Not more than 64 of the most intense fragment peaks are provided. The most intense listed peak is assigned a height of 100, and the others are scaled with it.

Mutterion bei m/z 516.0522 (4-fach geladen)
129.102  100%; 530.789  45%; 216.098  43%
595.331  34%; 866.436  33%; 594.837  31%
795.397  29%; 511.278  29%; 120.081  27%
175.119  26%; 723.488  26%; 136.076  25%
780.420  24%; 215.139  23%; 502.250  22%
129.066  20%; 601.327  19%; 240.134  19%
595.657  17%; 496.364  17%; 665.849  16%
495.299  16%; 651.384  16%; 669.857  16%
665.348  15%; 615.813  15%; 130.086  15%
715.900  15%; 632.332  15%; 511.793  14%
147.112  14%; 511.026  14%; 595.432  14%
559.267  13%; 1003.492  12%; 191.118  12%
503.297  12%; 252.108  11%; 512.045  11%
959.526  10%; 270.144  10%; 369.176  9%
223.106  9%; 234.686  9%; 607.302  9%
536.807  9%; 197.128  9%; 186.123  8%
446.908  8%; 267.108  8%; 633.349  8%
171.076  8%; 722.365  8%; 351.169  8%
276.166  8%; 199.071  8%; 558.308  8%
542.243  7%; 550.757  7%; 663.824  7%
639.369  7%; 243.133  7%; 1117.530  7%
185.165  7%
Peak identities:
147.112	y(1)
959.526	y(8)
536.807	y(9)^2+
601.327	y(10)^2+
669.857	y(11)^2+
446.908	y(11)^3+
496.364	b(4)
595.432	b(5)
723.488	b(6)
495.299	b(8)^2+
129.102	y(1)-H2O
130.086	y(1)-NH3
511.793	prec-NH3^4+
512.045	prec-NH3^4+ iso1
Peptide: LRLLVQHEINTLRAQEK (0.90)
Formula: C90H157N29O26 | Precursor mass error: -2.8 ppm | Matched intensity: 27% | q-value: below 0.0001 | Order not fixed by the main ion series: L1-L4, N10-E16

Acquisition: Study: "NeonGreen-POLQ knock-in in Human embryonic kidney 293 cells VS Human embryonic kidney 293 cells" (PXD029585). Species sampled: Homo sapiens. Conditions of this sample: strain: HEK-293T; material: nuclear extract; extract: mNeonGreen-Trap immunoprecipitation. The proteins underwent trypsin digestion. The fragmentation method was HCD, and the measurements were made on Orbitrap Exploris 480.